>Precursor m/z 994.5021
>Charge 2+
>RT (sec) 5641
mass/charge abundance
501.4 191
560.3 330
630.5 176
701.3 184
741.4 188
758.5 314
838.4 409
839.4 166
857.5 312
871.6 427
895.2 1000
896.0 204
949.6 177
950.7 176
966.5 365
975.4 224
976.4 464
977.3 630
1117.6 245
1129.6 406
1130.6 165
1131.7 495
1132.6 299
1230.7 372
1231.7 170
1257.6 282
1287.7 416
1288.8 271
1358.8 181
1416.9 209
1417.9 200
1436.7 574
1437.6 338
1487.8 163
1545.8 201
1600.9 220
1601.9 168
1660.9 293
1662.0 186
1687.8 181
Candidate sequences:
  AQKDEEK(fo)MEIQEIQLK, fairly confident
Modifications: formylation on K7
Molecular formula: C84H142N22O31S
Monoisotopic mass: 1986.9932 Da
Explained intensity: 57%
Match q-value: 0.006
Protein match: Tropomyosin alpha-1 chain (TPM1, P09493)
Position in protein: 134-149
Protein's organism: Homo sapiens
Neutral mass: 1986.990 Da
Assigned peaks:
- y4, 501.4
- y5, 630.5
- b6, 701.3
- y6-NH3, 741.4
- y6, 758.5
- b7, 857.5
- y7, 871.6
- y14²⁺, 895.2
- b9, 1117.6
- y9, 1131.7
- y9 isotope, 1132.6
- b10, 1230.7
- b10 isotope, 1231.7
- y10, 1287.7
- y10 isotope, 1288.8
- b11, 1358.8
- y11, 1416.9
- y11 isotope, 1417.9
- b12, 1487.8
- y12, 1545.8
- b13, 1600.9
- b13 isotope, 1601.9
- y13, 1660.9
- y13 isotope, 1662.0

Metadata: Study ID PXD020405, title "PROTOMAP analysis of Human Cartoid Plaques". Sampled organism(s): Homo sapiens. Sample conditions: material: carotid atherosclerotic plaque tissue; clinical group: carotid atherosclerosis; method: SDS-PAGE in-gel tryptic digest, label-free LC-MS/MS; fraction: gel band 14. Proteins were cut into peptides with trypsin. Frag. method: CID. The fragment scans are low resolution (about ±0.5 m/z).